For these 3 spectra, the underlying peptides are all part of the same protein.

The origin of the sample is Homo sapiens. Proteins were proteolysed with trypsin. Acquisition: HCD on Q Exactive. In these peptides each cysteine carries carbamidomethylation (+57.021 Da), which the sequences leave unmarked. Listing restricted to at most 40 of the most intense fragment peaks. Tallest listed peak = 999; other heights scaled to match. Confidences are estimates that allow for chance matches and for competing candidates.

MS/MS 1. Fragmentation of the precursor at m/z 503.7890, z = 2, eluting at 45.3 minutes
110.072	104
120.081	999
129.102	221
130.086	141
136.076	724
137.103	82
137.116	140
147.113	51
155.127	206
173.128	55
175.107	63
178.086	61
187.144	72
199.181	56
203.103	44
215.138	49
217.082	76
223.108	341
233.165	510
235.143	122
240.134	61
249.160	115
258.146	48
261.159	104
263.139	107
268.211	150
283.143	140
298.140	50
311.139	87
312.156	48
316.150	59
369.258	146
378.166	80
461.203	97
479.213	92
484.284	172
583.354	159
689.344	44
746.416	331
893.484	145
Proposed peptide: IFYVDTLK(+8) 99%
Ions assigned:
- 120.081: imm F
- 136.076: imm Y
- 137.116: y1-H2O
- 155.127: y1
- 187.144: TL-CO internal
- 215.138: TL internal
- 217.082: DT internal
- 233.165: a2
- 235.143: YV-CO internal
- 261.159: b2
- 263.139: YV internal
- 268.211: y2
- 283.143: FY-CO internal
- 298.140: VDT-H2O internal
- 311.139: FY internal
- 316.150: VDT internal
- 369.258: y3
- 378.166: YVD internal
- 479.213: YVDT internal
- 484.284: y4
- 583.354: y5
- 746.416: y6
- 893.484: y7

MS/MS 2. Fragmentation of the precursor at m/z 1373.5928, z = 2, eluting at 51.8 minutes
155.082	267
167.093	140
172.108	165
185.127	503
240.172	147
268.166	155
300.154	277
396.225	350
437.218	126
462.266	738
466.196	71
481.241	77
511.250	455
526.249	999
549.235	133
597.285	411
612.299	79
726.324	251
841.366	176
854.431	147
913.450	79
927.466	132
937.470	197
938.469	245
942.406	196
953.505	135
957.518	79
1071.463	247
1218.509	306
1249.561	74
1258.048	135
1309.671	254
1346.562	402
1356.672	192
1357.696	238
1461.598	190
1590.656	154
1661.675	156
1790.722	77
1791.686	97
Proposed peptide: GSSPGIQDTLEAEDGAFETDEAPEDR(+10) 99%
Ions assigned:
- 155.082: PG internal
- 185.127: y1
- 268.166: PGI internal
- 300.154: y2
- 396.225: PGIQ internal
- 481.241: b6-H2O
- 511.250: PGIQD internal
- 526.249: y4
- 597.285: y5
- 612.299: PGIQDT internal
- 726.324: y6
- 841.366: y7
- 938.469: b10-H2O
- 942.406: y8
- 1218.509: y10
- 1258.048: y23^2
- 1346.562: y12
- 1461.598: y13
- 1590.656: y14
- 1661.675: y15
- 1790.722: y16

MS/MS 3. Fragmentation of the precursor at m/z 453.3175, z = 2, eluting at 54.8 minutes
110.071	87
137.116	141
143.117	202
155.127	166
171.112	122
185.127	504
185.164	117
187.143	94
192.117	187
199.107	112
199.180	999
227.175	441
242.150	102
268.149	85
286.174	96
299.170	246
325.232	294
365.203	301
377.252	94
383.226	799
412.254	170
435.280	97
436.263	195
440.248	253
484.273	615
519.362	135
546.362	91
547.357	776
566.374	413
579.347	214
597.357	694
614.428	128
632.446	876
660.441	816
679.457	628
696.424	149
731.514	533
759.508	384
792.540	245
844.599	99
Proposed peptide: ILILQGLK(+8) 99%
Ions assigned:
- 137.116: y1-H2O
- 155.127: y1
- 199.180: a2
- 227.175: b2
- 299.170: LQG internal
- 325.232: y3
- 412.254: ILQG internal
- 435.280: y4-H2O
- 436.263: y4-NH3
- 566.374: y5
- 679.457: y6
- 792.540: y7

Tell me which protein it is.
WD repeat-containing protein 3 (WDR3, Q9UNX4).

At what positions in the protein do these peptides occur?
ILILQGLK (58-65), GSSPGIQDTLEAEDGAFETDEAPEDR (239-264), IFYVDTLK (575-582).

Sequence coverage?
42 of the 943 residues, or 4%.